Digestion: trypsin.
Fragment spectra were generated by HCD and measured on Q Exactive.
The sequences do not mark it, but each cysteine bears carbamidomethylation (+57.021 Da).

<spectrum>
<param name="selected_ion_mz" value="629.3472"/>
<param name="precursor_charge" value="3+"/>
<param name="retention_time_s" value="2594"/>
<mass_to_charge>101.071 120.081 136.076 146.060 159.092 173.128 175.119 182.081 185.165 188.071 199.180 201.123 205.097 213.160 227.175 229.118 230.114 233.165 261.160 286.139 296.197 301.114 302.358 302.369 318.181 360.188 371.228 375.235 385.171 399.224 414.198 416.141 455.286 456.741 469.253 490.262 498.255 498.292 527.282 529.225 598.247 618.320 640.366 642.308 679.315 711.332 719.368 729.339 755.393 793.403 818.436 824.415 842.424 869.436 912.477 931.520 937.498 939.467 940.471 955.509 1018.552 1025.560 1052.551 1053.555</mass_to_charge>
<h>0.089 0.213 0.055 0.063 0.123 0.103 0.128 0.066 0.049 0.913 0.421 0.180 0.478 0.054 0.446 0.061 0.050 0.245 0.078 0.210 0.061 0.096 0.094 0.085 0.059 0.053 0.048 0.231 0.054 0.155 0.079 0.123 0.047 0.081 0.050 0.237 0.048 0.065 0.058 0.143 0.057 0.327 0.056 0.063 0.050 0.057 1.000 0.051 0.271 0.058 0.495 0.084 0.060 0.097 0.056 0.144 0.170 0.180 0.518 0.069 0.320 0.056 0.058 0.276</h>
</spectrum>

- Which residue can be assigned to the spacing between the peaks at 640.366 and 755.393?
  The separation is 115.027, consistent with aspartate (D) at residue mass 115.027.

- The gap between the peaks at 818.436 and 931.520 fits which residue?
  It works out to 113.084, which fits leucine or isoleucine (L/I) (residue mass 113.084).

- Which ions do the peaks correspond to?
    719.37 y6
  818.44 y7
  227.18 b2
  199.18 a2
  618.32 y5
  1018.55 y9
  755.39 b7
  490.26 y4
  375.24 y3
  286.14 internal IDG
  201.12 internal IS
  937.50 b9-18
  399.22 internal LIDG
  931.52 y8
  175.12 y1
  416.14 internal DGQD
  173.13 internal IS-28
  301.11 internal DGQ
  101.07 imm(Q)
  414.20 internal IDGQ
  955.51 b9
  229.12 internal ID
  640.37 b6
  213.16 internal LV
  360.19 y6^2
  230.11 internal TQ
  185.17 internal LV-28
  455.29 b4

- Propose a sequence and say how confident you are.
  ILIDGQDISLVTQDSLR
How sure: secure
Lower-ranked matches: none close

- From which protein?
  ABC transporter ATP-binding protein (JBJ86_02285, A0AAN5T0K1), residues 413 to 429 (not unique: other genes encoding it, 1).

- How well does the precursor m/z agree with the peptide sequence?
  Against the calculated m/z of 629.3458, the error is +2.2 ppm.

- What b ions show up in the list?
  b2, b4, b6, b7 and b9.

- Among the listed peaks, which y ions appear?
  y1, y3, y4, y5, y6, y7, y8 and y9.